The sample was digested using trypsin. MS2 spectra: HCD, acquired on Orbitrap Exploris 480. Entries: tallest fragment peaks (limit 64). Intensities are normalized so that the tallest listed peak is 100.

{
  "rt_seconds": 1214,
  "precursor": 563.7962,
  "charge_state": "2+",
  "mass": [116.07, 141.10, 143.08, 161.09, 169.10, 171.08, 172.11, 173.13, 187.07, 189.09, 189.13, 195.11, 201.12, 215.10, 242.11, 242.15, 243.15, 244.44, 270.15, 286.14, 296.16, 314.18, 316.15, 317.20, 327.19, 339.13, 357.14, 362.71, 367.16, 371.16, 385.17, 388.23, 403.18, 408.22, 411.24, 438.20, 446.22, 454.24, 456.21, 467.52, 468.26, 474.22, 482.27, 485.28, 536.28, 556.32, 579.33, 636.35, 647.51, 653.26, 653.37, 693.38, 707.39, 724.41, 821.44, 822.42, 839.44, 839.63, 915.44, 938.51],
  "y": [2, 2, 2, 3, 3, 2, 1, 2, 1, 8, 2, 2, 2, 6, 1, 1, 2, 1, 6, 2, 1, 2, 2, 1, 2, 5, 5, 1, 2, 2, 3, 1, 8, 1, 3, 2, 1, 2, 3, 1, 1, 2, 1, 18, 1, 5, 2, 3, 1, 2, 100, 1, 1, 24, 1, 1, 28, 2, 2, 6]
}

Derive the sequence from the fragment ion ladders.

The precursor, m/z 563.7962 with charge state 2+, has neutral mass 1125.578 Da.

Reading the y ions from the C-terminus, with water plus a proton (19.018) as the start:
y? 189.13: +170.11 = a gap that fits A + V, or G + L/I (order open)
y? 317.20: +128.07 = a gap that fits Q, or A + G (order open)
y? 388.23: +71.03 = A
y? 485.28: +97.05 = P
y? 556.32: +71.04 = A
y? 653.37: +97.05 = P
y? 724.41: +71.04 = A
y? 839.44: +115.03 = D
y? 938.51: +99.07 = V
Delta (MH+ - last y): 188.08 = a gap that fits G + M, or S + T (order open)

Beginning at a proton (1.007), read the b ions from the N-terminus:
b2 189.09: +188.08 = a gap that fits S + T (order open)
b4 403.18: +214.09 = a gap that fits D + V (order open)
b5 474.22: +71.04 = A

Combined: {188.08}VDAPAPA{128.07}{170.11}. These steps give only the mass of each gap.

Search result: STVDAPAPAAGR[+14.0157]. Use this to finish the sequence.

The gap of 188.08 is ST, calculated 188.080.
The gap of 128.07 is AG, calculated 128.059.
The gap of 170.11 is R[+14.0157], calculated 170.117.
Peptide mass: 1125.578 Da (calculated).

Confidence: very likely
Fragment ions: 141.10 internal AP-CO, 143.08 internal AA, 161.09 a2, 169.10 internal AP, 171.08 b2-H2O, 172.11 y1-NH3, 173.13 internal TV-CO, 187.07 internal DA, 189.09 b2, 189.13 y1, 201.12 internal TV, 215.10 internal VD, 270.15 b3-H2O, 286.14 internal VDA, 316.15 internal TVD, 317.20 y3, 327.19 y7++, 362.71 y8++, 385.17 b4-H2O, 388.23 y4, 403.18 b4, 408.22 internal PAPAA, 456.21 b5-H2O, 468.26 y5-NH3, 474.22 b5, 485.28 y5, 556.32 y6, 636.35 y7-NH3, 653.37 y7, 707.39 y8-NH3, 724.41 y8, 821.44 y9-H2O, 822.42 y9-NH3, 839.44 y9, 938.51 y10